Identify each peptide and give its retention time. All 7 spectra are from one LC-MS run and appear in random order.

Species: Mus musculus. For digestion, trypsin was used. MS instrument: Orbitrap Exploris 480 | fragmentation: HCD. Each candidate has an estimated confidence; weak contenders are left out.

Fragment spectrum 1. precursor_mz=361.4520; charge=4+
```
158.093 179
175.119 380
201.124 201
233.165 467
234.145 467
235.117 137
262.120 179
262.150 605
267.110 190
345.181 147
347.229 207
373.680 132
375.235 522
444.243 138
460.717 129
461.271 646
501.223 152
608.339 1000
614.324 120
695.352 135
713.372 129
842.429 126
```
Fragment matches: {"y1": 175.119, "y2": 262.150, "y3": 375.235, "b2": 267.110, "b4": 501.223, "b6": 713.372, "y1-NH3": 158.093, "b6-H2O": 695.352}
Peptide candidates:
* EHPHIVQNLLSR (prob. 0.99)
Elution time: 62.7 minutes

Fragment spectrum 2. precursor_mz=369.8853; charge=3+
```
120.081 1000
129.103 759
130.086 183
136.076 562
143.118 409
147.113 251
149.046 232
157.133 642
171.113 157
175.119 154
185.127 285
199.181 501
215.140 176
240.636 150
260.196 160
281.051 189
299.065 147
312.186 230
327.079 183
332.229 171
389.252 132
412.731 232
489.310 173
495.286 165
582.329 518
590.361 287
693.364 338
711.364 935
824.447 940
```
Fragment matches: {"y1": 147.113, "y3": 332.229, "y4": 495.286, "y5": 582.329, "y6": 711.364, "y7": 824.447, "y7 2+": 412.731, "b2": 171.113, "y1-H2O": 129.103, "y1-NH3": 130.086, "y6-H2O": 693.364, "a2": 143.118, "int. AI-CO": 157.133, "int. AI": 185.127, "imm(Y)": 136.076}
Peptide candidates:
* VAIIESYKGK (prob. 0.99)
Elution time: 49.5 minutes

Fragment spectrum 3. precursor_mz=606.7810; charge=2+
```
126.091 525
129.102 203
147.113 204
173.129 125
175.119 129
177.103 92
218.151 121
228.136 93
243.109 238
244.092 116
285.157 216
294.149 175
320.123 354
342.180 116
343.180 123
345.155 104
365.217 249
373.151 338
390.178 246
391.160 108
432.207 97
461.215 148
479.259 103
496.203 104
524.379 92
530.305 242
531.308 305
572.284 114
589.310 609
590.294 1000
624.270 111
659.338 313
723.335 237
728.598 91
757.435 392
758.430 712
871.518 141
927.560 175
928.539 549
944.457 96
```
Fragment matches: {"y1": 147.113, "y2": 294.149, "y4": 496.203, "y5": 624.270, "y6": 723.335, "b3": 320.123, "b4": 391.160, "y1-H2O": 129.102, "y4-CH4SO": 432.207, "y6-CH4SO": 659.338, "b4-H2O": 373.151, "a2": 177.103}
Peptide candidates:
* FGDAVVQSDM[Oxidation]K (prob. 0.99)
Elution time: 44.2 minutes

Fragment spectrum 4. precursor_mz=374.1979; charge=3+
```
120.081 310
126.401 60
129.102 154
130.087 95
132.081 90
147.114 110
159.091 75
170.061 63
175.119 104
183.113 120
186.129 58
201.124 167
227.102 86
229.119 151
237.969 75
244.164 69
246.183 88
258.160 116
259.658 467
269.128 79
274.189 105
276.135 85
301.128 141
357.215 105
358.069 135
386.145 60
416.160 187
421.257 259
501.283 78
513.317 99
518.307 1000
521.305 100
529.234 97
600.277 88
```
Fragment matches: {"y1": 147.114, "y2": 246.183, "y4": 521.305, "b2": 301.128, "b3": 416.160, "b4": 529.234, "b5": 600.277, "y1-H2O": 129.102, "y1-NH3": 130.087, "y3-NH3": 357.215, "imm(F)": 120.081}
Peptide candidates:
* YHDLAFQVK (prob. 0.99)
Elution time: 61.9 minutes

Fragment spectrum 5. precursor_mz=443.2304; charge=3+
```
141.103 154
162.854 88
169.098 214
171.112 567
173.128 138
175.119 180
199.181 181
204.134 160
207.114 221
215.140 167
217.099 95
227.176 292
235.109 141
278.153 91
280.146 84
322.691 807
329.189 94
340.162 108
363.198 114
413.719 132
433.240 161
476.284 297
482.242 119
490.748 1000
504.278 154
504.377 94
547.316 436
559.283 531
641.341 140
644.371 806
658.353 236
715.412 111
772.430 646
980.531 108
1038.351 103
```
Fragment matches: {"y2": 204.134, "y4": 433.240, "y5": 504.278, "y6": 641.341, "y8 2+": 413.719, "y10 2+": 490.748, "b2": 235.109, "b6": 559.283, "y10-NH3 2+": 482.242, "b2-H2O": 217.099, "a2": 207.114, "int. PGGQ": 340.162}
Peptide candidates:
* FSLPGGQHATQGK (prob. 0.99)
Probable co-eluting peptide: LGAPALTSR [z=2] - b2 171.112, y1 175.119, y3 363.198, y4 476.284, y6 644.371, y7 715.412, y8 772.430
Elution time: 51.6 minutes

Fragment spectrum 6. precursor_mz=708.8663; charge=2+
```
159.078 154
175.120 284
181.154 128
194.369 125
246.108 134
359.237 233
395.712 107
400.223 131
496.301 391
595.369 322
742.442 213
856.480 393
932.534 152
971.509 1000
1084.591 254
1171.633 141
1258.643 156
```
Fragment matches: {"y1": 175.120, "y3": 359.237, "y4": 496.301, "y5": 595.369, "y6": 742.442, "y7": 856.480, "y8": 971.509, "y9": 1084.591, "y10": 1171.633, "y11": 1258.643, "b2": 159.078, "b3": 246.108}
Peptide candidates:
* TGSSIDNFVHALR (prob. 0.99)
Elution time: 88.2 minutes

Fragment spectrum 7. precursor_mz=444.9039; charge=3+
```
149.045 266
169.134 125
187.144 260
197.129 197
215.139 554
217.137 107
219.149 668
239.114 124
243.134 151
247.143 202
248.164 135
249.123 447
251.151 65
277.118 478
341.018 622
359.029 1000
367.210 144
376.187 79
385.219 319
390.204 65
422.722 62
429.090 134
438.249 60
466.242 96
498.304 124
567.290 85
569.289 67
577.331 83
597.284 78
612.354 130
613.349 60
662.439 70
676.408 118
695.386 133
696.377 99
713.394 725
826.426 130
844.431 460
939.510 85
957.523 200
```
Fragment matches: {"y2": 248.164, "y3": 385.219, "y4": 498.304, "y5": 612.354, "y6": 713.394, "y7": 844.431, "y7 2+": 422.722, "y8": 957.523, "b2": 247.143, "b3": 376.187, "y3-H2O": 367.210, "y6-H2O": 695.386, "y6-NH3": 696.377, "y7-H2O": 826.426, "y8-H2O": 939.510, "a2": 219.149, "int. EL-CO": 215.139, "int. HT": 239.114, "int. EL": 243.134, "int. FE-CO": 249.123, "int. LH": 251.151, "int. FE": 277.118, "int. FEL": 390.204, "int. TNLH": 466.242}
Peptide candidates:
* VFELMTNLHTK (prob. 0.99)
Elution time: 82.9 minutes